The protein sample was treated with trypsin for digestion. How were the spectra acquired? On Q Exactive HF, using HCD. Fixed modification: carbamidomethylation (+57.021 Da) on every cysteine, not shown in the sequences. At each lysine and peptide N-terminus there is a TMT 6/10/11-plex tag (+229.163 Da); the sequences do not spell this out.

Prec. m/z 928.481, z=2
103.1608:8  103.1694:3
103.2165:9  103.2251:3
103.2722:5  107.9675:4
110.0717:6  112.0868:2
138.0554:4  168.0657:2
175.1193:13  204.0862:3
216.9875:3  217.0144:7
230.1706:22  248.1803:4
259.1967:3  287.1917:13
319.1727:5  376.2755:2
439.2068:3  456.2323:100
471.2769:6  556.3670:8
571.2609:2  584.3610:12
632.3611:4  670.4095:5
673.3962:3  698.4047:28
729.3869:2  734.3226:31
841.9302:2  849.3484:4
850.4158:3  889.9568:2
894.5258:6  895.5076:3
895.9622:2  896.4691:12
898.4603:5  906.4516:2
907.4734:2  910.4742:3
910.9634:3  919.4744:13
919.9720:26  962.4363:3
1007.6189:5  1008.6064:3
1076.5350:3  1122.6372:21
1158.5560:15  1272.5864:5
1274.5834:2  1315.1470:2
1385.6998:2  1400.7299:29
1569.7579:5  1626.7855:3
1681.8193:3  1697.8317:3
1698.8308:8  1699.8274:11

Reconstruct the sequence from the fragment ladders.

Precursor: m/z 928.481; charge: 2+; neutral mass: 1854.947 Da.

y-ion series, C-terminus onward, starting at 19.018 (water plus a proton):
y1 175.1193: +156.1015 = R
y3 319.1727: +144.0534 = a gap that fits G + S (order open)
y4 456.2323: +137.0596 = H
y5 571.2609: +115.0286 = D
y6 734.3226: +163.0617 = Y
y7 849.3484: +115.0258 = D
y8 962.4363: +113.0879 = L/I
y10 1158.5560: +196.1197 = a gap that fits P + V (order open)
y(n) 1569.7579: +411.2019 = a gap that this step does not resolve
Final y -> MH+: 286.20 = G with the terminal +229.16

b ions: N-terminus first, starting mass one proton (1.007):
b1 287.1917: +286.1844 = G with the terminal +229.16
b3 471.2769: +184.0852 = a gap that fits P + S (order open)
b4 584.3610: +113.0841 = L/I
b5 698.4047: +114.0437 = N
b7 894.5258: +196.1211 = a gap that fits P + V (order open)
b8 1007.6189: +113.0931 = L/I
b9 1122.6372: +115.0183 = D
b11 1400.7299: +278.0927 = a gap that fits D + Y, or F + M, or M + M(+15.99) (order open)

Reading, N- to C-terminus: G[gap 184.0852]LN[gap 196.1211]LDYDH[gap 144.0534]R (unresolved stretches are given as masses). L = Leu or Ile.

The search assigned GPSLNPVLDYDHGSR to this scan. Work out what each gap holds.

184.0852 = PS (calculated 184.085)
196.1211 = PV (calculated 196.121)
144.0534 = GS (calculated 144.053)
The peptide's calculated mass is 1854.943 Da.

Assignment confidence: 99%
Identified fragments: y1 (175.1193) | y3 (319.1727) | y4 (456.2323) | y5 (571.2609) | y6 (734.3226) | y7 (849.3484) | y8 (962.4363) | y10 (1158.5560) | y14 (1569.7579) | b1 (287.1917) | b3 (471.2769) | b4 (584.3610) | b5 (698.4047) | b7 (894.5258) | b8 (1007.6189) | b9 (1122.6372) | b11 (1400.7299) | y4-NH3 (439.2068) | a1 (259.1967) | a4 (556.3670) | a5 (670.4095) | parent-H2O^2 (919.4744) | parent-NH3^2 (919.9720) | H immonium (110.0717) | R-NH3 immonium (112.0868) | cleaved tag (230.1706)